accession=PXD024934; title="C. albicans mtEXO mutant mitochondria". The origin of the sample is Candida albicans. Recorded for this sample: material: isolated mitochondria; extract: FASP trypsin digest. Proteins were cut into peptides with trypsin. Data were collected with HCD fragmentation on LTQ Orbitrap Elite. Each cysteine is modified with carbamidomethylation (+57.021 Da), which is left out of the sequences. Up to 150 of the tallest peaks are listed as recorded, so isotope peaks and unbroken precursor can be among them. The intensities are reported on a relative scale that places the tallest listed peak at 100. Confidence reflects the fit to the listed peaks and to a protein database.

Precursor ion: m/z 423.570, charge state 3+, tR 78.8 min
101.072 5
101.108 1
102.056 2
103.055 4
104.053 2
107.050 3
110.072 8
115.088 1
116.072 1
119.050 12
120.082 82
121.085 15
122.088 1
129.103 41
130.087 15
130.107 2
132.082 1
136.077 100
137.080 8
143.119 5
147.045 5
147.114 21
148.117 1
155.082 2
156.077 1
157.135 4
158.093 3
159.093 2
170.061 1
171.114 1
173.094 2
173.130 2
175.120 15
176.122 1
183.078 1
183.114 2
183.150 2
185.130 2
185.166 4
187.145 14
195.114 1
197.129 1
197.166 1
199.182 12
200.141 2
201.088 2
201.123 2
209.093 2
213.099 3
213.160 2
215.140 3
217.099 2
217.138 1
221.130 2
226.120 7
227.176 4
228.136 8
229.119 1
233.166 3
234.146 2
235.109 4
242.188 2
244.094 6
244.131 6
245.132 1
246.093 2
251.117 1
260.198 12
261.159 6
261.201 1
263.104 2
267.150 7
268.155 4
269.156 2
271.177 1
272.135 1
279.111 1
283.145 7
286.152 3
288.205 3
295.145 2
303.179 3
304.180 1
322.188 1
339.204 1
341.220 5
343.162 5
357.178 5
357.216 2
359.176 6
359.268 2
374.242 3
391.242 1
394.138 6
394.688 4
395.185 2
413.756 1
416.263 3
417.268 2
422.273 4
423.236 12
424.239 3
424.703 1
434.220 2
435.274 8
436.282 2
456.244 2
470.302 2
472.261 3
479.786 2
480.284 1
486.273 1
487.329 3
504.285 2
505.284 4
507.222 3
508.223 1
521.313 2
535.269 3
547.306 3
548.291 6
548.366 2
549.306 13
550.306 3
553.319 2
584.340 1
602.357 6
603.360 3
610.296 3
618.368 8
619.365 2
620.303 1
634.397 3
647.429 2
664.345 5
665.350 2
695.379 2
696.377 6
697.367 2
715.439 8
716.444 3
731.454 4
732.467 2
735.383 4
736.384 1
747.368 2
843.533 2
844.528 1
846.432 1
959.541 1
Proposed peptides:
1. YFDKIDQVLK, probability 99%
Modifications: none
Elemental formula: C60H93N13O17
Calculated mass: 1267.6812 Da
Matched intensity: 55%
Protein's organism: Candida albicans
Neutral mass: 1267.688 Da
Stretches of unproven order: none
Identified fragments: 147.114 is y1 +K | 260.198 is y2 +L | 359.268 is y3 +V | 487.329 is y4 +Q | 602.357 is y5 +D | 715.439 is y6 +I | 843.533 is y7 +K | 479.786 is y8++ +D | 553.319 is y9++ +F | 129.103 is y1-H2O | 130.087 is y1-NH3 | 242.188 is y2-H2O | 470.302 is y4-NH3 | 584.340 is y5-H2O | 413.756 is y7-NH3++ | 283.145 is a2 | 185.166 is int. VL-CO | 200.141 is int. QV-CO | 201.123 is int. ID-CO | 213.160 is int. VL | 228.136 is int. QV | 229.119 is int. ID | 235.109 is int. FD-CO | 244.094 is int. DQ | 244.131 is int. DK | 263.104 is int. FD | 341.220 is int. QVL | 343.162 is int. DQV | 357.178 is int. IDQ | 357.216 is int. DKI | 504.285 is int. FDKI | 101.072 is immonium Q | 101.108 is immonium K | 120.082 is immonium F | 136.077 is immonium Y | 121.085 is immonium F 13C | 122.088 is immonium F 13C2 | 130.107 is y1-H2O 13C | 137.080 is immonium Y 13C | 148.117 is y1 13C | 245.132 is int. DK 13C | 261.201 is y2 13C | 480.284 is y8++ 13C | 603.360 is y5 13C | 716.444 is y6 13C | 844.528 is y7 13C